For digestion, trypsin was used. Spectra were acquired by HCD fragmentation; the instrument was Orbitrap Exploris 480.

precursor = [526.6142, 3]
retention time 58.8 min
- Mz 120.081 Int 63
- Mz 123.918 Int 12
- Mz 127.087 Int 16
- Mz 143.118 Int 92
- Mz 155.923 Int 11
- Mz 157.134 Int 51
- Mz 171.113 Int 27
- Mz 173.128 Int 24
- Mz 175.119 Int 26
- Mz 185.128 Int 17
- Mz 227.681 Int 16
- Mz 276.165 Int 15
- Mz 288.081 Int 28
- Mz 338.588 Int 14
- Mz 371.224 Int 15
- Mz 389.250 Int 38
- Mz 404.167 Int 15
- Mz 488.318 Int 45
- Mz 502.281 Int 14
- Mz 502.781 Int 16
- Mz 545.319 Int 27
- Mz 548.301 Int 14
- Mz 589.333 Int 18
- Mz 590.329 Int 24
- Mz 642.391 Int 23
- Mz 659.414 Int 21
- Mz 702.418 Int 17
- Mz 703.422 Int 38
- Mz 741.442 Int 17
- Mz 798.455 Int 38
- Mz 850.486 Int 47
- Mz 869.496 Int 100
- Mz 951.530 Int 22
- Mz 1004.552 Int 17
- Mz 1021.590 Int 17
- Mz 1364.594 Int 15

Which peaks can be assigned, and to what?
143.118 is a2, 120.081 is imm(F), 488.318 is y4, 389.250 is y3, 288.081 is int. DDG, 171.113 is b2, 175.119 is y1, 642.391 is y5-NH3, 659.414 is y5, 589.333 is y10++, 1004.552 is y8-NH3, 1021.590 is y8, 502.781 is y8-NH3++, 276.165 is y2, 502.281 is y8-H2O++

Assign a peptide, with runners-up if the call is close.
AVDDGVNTFK[Carbamyl]VLTR (confidence 0.90)

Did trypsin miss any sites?
None.

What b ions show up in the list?
b2.